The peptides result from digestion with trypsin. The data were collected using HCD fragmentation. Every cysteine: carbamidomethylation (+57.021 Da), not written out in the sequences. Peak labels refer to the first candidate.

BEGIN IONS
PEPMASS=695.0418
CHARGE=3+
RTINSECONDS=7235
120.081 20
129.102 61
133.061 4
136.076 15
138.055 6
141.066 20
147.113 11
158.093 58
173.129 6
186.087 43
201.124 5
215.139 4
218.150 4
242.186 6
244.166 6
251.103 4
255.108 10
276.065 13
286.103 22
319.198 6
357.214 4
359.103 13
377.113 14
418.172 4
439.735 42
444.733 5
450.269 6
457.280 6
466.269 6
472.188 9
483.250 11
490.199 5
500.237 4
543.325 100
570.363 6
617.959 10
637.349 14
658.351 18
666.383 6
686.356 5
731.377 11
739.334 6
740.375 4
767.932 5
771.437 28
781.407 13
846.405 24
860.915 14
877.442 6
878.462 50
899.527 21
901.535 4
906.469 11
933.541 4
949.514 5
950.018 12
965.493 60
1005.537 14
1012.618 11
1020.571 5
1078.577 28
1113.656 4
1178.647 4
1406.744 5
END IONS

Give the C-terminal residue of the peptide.
Lysine, written K.

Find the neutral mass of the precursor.
In daltons, 2082.104, from (m/z − 1.00728) × 3.

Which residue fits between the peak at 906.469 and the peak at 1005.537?
The separation is 99.068, consistent with valine (V) at residue mass 99.068.

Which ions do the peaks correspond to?
147.113 -> y1, 218.150 -> y2, 319.198 -> y3, 466.269 -> y4, 666.383 -> y6, 781.407 -> y7, 878.462 -> y8, 439.735 -> y8^2, 965.493 -> y9, 483.250 -> y9^2, 1078.577 -> y10, 1406.744 -> y13, 767.932 -> y14^2, 949.514 -> y17^2, 186.087 -> b2, 906.469 -> b8, 1005.537 -> b9, 129.102 -> y1-H2O, 201.124 -> y2-NH3, 255.108 -> b3-H2O, 418.172 -> b4-H2O, 444.733 -> b8-H2O^2, 158.093 -> a2, 242.186 -> int LK, 251.103 -> int SY, 457.280 -> int KTQV, 120.081 -> immonium F, 136.076 -> immonium Y

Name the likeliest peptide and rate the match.
NASYLKTQVLSPDSLFTAK
How sure: 99%

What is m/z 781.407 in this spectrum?
Peak at m/z 781.407, assigned y7: the last 7 residues (DSLFTAK), charge 1+.

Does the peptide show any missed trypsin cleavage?
n = 1; after K6.